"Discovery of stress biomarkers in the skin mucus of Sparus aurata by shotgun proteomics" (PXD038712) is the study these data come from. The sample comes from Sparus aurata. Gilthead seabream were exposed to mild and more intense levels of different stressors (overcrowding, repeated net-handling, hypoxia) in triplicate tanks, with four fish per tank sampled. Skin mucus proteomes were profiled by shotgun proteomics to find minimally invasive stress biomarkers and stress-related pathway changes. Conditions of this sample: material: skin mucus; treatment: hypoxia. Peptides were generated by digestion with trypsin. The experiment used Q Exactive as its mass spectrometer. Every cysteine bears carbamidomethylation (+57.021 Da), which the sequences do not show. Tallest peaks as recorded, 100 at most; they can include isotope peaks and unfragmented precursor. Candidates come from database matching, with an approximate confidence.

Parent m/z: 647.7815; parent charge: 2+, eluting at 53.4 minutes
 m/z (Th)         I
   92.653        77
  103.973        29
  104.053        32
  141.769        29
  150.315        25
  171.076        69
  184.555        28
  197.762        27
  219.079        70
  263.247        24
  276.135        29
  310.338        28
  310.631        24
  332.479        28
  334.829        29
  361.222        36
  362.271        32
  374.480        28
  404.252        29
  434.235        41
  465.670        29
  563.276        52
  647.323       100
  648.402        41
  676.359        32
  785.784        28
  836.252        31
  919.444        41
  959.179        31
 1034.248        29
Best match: DMEDQLEATSR
Probability: 0.90
PTMs: none | Mass error: -1.7 ppm | Backbone bonds with an ion: 4 of 10 | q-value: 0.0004 | Observed mass: 1293.548 Da | Order not shown by the fragments: D1-E3, D4-Q5, A8-R11
Fragment assignments:
434.235: y4
563.276: y5
676.359: y6
919.444: y8
219.079: a2
104.053: immonium M